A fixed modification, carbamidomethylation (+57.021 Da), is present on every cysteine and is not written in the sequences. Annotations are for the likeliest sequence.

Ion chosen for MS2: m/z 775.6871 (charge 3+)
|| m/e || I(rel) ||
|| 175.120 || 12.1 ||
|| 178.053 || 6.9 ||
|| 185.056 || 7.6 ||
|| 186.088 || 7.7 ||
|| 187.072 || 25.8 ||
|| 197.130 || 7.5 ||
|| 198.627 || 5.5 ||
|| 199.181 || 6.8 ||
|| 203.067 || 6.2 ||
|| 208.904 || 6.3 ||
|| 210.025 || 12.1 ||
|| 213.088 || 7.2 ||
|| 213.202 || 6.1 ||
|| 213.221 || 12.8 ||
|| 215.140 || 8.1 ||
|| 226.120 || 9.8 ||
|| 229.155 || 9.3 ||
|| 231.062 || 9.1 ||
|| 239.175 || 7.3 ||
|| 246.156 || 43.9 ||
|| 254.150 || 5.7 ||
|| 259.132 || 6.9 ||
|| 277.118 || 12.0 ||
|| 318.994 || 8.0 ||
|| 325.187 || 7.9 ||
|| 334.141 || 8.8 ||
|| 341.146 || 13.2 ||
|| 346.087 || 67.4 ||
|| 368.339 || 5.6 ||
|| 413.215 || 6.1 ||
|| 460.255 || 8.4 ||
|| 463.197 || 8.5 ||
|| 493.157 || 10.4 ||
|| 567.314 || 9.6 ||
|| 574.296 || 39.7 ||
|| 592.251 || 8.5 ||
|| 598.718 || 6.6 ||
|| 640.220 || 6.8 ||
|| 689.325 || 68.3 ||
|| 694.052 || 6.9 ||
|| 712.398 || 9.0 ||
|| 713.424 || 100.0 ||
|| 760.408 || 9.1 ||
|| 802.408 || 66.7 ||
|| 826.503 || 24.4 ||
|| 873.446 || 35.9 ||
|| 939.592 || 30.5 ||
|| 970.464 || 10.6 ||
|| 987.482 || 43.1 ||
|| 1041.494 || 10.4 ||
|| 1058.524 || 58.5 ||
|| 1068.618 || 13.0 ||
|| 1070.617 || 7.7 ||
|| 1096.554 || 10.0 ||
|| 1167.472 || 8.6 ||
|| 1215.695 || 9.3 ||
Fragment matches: 175.120 is y1 +R, 246.156 is y2 +A, 460.255 is y4 +VD, 574.296 is y5 +N, 689.325 is y6 +D, 802.408 is y7 +L, 873.446 is y8 +A, 987.482 is y9 +N, 1058.524 is y10 +A, 231.062 is b2 +DD, 346.087 is b3 +D, 493.157 is b4 +F, 640.220 is b5 +F, 1167.472 is b10, 970.464 is y9-NH3, 1041.494 is y10-NH3, 203.067 is a2, 186.088 is internal-AN, 187.072 is internal-DA
Peptide candidates:
1) DDDFFQNLDGVANALDNVDAR at M+1 (confidence 0.90)
Mods: none
Molecular formula: C98H146N28O38
Calculated monoisotopic mass: 2323.0353 Da
Protein match: Ubiquitin-like modifier-activating enzyme 1 (UBA1, P22314)
Position in protein: 561-581
Protein's organism: Homo sapiens

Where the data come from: Sample organism: Homo sapiens. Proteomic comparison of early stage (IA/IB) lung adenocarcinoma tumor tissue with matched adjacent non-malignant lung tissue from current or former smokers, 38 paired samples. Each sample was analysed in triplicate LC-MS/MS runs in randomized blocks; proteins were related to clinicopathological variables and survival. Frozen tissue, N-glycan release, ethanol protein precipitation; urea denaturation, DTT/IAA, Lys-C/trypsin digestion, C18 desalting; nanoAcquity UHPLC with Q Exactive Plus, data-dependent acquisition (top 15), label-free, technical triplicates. Sample details: material: lung tissue; clinical group: lung adenocarcinoma tumor; method: nanoLC-MS/MS, Q Exactive Plus, data-dependent, label-free. Ions fragmented via HCD.